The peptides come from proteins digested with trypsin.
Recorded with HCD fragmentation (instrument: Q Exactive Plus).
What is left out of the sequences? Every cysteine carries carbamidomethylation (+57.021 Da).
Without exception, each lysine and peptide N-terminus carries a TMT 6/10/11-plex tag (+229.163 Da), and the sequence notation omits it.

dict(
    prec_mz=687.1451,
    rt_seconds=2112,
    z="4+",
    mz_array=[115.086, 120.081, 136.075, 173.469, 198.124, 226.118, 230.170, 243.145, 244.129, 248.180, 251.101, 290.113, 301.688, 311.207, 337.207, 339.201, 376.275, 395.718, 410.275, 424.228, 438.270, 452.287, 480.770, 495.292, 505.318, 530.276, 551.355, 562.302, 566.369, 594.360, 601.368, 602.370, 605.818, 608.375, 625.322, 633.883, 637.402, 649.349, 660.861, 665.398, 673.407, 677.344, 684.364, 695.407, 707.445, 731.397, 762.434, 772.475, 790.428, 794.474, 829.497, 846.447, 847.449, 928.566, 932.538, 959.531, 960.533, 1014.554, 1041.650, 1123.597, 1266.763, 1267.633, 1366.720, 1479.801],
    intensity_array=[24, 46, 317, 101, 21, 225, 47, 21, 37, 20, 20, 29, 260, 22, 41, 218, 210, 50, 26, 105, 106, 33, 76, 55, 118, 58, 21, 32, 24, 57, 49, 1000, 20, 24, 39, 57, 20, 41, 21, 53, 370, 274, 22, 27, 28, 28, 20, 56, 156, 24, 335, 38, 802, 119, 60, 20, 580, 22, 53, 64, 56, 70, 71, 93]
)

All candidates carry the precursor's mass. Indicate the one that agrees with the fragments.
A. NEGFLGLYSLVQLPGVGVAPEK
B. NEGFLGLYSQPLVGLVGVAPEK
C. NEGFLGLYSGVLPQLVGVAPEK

NEGFLGLYSGVLPQLVGVAPEK, labeled C. Totals of matched b and y ions: 15 for A, 16 for B and 20 for C.

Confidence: 99%
Peaks accounted for: 602.370 is y3, 847.449 is b6, 960.533 is b7, 673.407 is y4, 829.497 is y6, 136.075 is Imm-Y, 677.344 is b4, 301.688 is y3^2+, 226.118 is int PQ, 339.201 is int LPQ, 376.275 is y1, 790.428 is b5, 928.566 is y7, 505.318 is y2, 438.270 is int VLPQ, 1479.801 is b12, 1366.720 is b11, 1123.597 is b8, 932.538 is a7, 530.276 is b3, 633.883 is y10^2+, 594.360 is int PQLVGV, 1266.763 is y10, 772.475 is y5, 495.292 is int PQLVG, 1041.650 is y8, 230.170 is whole tag, 120.081 is Imm-F, 337.207 is y4^2+, 649.349 is a4, 244.129 is int SGV, 452.287 is int LPQL, 198.124 is int PQ-28, 251.101 is int YS, 762.434 is a5